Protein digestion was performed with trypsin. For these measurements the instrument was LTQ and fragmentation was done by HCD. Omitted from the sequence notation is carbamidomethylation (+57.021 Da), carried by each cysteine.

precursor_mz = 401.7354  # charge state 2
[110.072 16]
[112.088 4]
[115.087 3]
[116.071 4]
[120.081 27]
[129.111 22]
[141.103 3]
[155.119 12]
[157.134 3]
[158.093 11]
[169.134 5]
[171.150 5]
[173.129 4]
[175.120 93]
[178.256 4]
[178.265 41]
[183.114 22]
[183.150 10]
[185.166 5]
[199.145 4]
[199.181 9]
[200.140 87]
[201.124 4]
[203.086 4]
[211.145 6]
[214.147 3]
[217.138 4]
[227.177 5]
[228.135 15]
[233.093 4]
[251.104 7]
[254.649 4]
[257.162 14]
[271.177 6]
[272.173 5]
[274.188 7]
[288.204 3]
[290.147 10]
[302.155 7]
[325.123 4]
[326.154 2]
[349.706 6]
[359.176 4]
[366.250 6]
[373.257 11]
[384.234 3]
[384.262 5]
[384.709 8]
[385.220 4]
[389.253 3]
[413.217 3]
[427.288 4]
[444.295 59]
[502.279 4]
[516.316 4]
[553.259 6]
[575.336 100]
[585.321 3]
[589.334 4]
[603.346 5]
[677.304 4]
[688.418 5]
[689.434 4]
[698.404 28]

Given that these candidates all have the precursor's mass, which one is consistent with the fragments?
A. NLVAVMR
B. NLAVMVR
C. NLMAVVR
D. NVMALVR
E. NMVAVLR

Answer: C
The b and y ions that match come to 4 for A, 5 for B, 8 for C, 3 for D and 3 for E.

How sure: 0.99
Matched peaks: 112.088 -> imm(R-NH3), 158.093 -> y(1)-NH3, 171.150 -> internal VV-CO, 175.120 -> y(1), 199.145 -> internal VV, 200.140 -> a(2), 203.086 -> internal MA, 228.135 -> b(2), 257.162 -> y(2)-NH3, 274.188 -> y(2), 302.155 -> internal MAV, 359.176 -> b(3), 373.257 -> y(3), 444.295 -> y(4), 575.336 -> y(5), 688.418 -> y(6)